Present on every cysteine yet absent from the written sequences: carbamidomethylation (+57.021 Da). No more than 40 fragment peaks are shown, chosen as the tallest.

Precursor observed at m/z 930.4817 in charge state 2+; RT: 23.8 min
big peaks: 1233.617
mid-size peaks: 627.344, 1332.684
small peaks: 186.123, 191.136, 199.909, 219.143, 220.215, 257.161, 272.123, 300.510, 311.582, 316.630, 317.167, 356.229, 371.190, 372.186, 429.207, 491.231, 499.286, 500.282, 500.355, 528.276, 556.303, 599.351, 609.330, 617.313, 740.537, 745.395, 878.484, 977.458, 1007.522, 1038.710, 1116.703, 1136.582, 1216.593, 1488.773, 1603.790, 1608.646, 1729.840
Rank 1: AGKDGVVPEEKNVYAQR
ID confidence: very high, 99%
Formula: C80H130N24O27
Monoisotopic mass: 1858.9537 Da
Matched intensity: 81%
Backbone bonds with an ion: 7 of 16
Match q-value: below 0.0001
From protein: GldJ (gldJ, A5FJM9)
Identified fragments:
878.484 → y7
1007.522 → y8
1233.617 → y10
617.313 → y10^2
1332.684 → y11
1488.773 → y13
1603.790 → y14
257.161 → b3
372.186 → b4
429.207 → b5
528.276 → b6
627.344 → b7
1216.593 → y10-NH3
609.330 → b7-H2O
500.282 → a6
599.351 → a7
186.123 → int GK
272.123 → int DGV
371.190 → int DGVV

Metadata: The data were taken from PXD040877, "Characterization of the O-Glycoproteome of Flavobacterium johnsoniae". The analysed material came from Flavobacterium johnsoniae UW101. Conditions of this sample: strain: UW101; extract: SDS-PAGE gel bands, trypsin digest. Proteins were digested with trypsin. The instrument in this experiment was Orbitrap Fusion Lumos.